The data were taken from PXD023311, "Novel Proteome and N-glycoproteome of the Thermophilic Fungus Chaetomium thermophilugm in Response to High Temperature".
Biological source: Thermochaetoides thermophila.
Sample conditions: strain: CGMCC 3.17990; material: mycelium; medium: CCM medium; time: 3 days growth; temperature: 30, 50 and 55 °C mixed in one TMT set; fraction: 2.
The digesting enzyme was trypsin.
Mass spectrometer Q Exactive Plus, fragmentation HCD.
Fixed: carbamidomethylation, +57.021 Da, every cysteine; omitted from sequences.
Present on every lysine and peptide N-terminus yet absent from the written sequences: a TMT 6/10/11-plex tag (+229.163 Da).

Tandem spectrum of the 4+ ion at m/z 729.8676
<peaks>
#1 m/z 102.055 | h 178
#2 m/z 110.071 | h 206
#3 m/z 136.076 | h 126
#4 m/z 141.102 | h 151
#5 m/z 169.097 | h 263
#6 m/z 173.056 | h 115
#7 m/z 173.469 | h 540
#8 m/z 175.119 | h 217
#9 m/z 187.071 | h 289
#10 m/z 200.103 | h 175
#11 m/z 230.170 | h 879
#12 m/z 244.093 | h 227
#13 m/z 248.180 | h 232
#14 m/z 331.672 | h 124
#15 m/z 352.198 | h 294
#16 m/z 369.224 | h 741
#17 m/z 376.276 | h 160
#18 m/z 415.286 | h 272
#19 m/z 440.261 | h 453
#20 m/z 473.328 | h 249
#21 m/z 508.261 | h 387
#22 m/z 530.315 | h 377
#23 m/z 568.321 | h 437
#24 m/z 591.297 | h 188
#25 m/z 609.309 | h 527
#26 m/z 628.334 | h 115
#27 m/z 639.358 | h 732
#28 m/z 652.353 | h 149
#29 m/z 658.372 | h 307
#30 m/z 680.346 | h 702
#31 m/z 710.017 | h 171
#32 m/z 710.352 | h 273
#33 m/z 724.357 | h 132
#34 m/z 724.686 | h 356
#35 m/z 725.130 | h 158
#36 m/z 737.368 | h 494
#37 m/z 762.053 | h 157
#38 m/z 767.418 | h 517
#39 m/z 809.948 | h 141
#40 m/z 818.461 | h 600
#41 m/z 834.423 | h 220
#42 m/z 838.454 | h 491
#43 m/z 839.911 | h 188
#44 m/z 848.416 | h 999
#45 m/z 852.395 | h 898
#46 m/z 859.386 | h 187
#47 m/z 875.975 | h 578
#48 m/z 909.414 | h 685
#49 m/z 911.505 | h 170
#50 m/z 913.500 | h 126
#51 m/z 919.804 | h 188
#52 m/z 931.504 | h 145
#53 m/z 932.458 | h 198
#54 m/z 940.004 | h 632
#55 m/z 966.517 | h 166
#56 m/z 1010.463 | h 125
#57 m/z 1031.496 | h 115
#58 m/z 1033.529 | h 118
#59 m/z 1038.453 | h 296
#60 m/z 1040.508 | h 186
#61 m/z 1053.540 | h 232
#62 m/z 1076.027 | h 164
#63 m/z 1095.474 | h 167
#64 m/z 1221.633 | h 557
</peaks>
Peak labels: y1 +R (175.119), y3 +PP (369.224), y4 +A (440.261), y5 +Q (568.321), y6 +A (639.358), y7 +Q (767.418), y8 +A (838.454), y9 +Q (966.517), y10 +S (1053.540), y12 +PA (1221.633), y14(2+) +GK (818.461), y15(2+) +D (875.975), y17(2+) +GA (940.004), b2 +YD (508.261), b3 +T (609.309), b4 +A (680.346), b5 +G (737.368), b6 +D (852.395), b7 +G (909.414), b8 +E (1038.453), b9 +G (1095.474), b13(2+) (848.416), b15(2+) +PA (932.458), y3-NH3 (352.198), y14-NH3(2+) (809.948), b3-H2O (591.297), b13-NH3(2+) (839.911), b17-NH3(2+) (1031.496), a4 (652.353), a8 (1010.463), int(PA-CO) (141.102), int(PA) (169.097), int(GD) (173.056), int(GE) (187.071), int(QA) (200.103), int(AGD) (244.093), int(GK) (415.286), int(DGK) (530.315), imm(E) (102.055), imm(Y) (136.076), whole tag (230.170)
Putative IDs: {"YDTAGDGEGADGKPASQAQAQAPPR": "99%"}
Mods: only the fixed ones | Monoisotopic mass: 2915.4415 Da | Explained intensity: 77% | Bond coverage: 20 of 24 | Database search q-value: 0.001 | Taxon: Chaetomium thermophilum | Observed mass: 2915.441 Da